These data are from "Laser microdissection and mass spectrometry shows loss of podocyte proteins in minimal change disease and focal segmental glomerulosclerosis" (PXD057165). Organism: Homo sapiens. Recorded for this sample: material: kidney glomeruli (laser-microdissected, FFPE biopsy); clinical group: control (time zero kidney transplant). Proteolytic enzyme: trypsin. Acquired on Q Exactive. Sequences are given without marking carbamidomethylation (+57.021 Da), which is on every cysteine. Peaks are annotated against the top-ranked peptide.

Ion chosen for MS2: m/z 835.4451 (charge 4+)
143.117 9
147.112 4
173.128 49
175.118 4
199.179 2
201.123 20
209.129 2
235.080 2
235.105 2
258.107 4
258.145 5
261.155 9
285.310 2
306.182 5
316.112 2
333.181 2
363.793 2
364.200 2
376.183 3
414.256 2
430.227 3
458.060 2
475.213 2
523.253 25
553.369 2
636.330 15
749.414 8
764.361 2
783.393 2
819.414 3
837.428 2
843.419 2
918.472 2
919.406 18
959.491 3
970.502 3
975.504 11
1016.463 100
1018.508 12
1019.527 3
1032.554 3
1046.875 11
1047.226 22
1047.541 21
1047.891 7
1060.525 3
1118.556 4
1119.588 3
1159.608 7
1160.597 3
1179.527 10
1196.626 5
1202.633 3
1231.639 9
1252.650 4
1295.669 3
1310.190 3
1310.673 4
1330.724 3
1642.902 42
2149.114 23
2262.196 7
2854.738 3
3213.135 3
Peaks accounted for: no assignments
Interpretation: unassigned
Precursor neutral mass: 3337.751 Da